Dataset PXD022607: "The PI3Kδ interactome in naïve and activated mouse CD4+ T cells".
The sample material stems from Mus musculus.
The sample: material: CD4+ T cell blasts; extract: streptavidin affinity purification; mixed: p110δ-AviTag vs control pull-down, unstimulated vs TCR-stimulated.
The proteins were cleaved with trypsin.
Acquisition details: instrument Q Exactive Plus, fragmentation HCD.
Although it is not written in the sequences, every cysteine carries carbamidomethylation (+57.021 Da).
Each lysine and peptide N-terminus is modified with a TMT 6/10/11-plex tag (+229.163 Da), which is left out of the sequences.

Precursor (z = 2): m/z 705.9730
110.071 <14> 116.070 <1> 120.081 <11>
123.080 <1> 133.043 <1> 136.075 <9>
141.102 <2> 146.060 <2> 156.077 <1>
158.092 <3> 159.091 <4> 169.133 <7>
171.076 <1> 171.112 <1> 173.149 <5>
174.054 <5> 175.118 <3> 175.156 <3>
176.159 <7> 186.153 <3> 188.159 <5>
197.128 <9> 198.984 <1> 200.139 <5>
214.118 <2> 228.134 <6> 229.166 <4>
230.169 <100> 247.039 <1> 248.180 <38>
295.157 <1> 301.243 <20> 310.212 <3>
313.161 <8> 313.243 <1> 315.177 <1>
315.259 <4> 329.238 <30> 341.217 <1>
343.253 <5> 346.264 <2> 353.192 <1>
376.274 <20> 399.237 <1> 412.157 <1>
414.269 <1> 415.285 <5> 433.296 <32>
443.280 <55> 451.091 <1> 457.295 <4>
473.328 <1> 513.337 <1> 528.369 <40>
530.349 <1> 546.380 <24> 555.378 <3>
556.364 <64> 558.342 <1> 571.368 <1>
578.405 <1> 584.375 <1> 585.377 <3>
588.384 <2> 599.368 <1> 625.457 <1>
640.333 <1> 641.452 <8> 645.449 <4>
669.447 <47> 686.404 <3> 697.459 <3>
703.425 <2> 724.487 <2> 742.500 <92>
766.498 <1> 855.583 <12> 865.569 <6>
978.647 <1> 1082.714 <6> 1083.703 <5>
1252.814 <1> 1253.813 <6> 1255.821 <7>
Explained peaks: 169.13 PV-CO internal, 171.11 IG internal, 197.13 PV internal, 200.14 NI-CO internal, 228.13 NI internal, 230.17 tag ion, 301.24 a1, 310.21 IPV internal, 329.24 b1, 341.22 NII internal, 376.27 y1, 415.29 a2, 433.30 y2, 443.28 b2, 528.37 a3, 546.38 y3, 556.36 b3, 641.45 a4, 645.45 y4, 669.45 b4, 697.46 prec-NH3++, 742.50 y5, 766.50 b5, 855.58 y6, 865.57 b6, 978.65 b7, 1082.71 y8
Ranking:
1) VNIIPVIGK: 99%
Chemical formula: C61[13C]8H121N13[15N]2O15
Cleavages seen: 8 of 8
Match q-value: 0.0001
Taxon: Mus musculus
Neutral mass: 1409.931 Da
Residues whose order the peaks leave open: none